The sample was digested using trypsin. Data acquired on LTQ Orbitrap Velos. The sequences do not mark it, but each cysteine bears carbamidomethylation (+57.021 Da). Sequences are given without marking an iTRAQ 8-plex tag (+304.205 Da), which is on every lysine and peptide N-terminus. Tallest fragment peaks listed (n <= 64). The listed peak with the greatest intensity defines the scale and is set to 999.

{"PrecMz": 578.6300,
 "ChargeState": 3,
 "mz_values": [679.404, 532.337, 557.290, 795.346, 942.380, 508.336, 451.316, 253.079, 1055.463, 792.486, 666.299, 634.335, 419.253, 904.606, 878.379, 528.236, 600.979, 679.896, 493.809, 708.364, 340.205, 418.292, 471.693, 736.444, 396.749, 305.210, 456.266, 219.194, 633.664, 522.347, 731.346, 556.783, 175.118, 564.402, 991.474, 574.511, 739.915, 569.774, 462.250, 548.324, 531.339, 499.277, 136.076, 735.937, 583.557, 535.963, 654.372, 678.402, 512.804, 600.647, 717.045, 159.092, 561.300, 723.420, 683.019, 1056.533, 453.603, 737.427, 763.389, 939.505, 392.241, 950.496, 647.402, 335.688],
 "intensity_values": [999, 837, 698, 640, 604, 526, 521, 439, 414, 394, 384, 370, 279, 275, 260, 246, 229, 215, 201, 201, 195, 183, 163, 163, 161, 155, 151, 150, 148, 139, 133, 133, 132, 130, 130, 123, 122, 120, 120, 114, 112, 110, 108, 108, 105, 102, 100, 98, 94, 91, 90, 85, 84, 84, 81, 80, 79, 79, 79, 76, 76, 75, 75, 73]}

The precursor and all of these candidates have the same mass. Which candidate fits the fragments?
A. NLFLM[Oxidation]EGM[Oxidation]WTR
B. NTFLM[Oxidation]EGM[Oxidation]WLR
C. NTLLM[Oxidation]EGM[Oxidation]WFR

NLFLM[Oxidation]EGM[Oxidation]WTR, candidate A.

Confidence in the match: very high
Peak annotations: 175.118 is y_1 | 462.250 is y_3 | 666.299 is y_5 | 795.346 is y_6 | 942.380 is y_7 | 471.693 is y_7(2+) | 1055.463 is y_8 | 528.236 is y_8(2+) | 419.253 is b_1 | 532.337 is b_2 | 679.404 is b_3 | 792.486 is b_4 | 731.346 is y_6-CH4SO | 878.379 is y_7-CH4SO | 557.290 is parent-CH4SO(3+) | 159.092 is imm. W | 305.210 is whole tag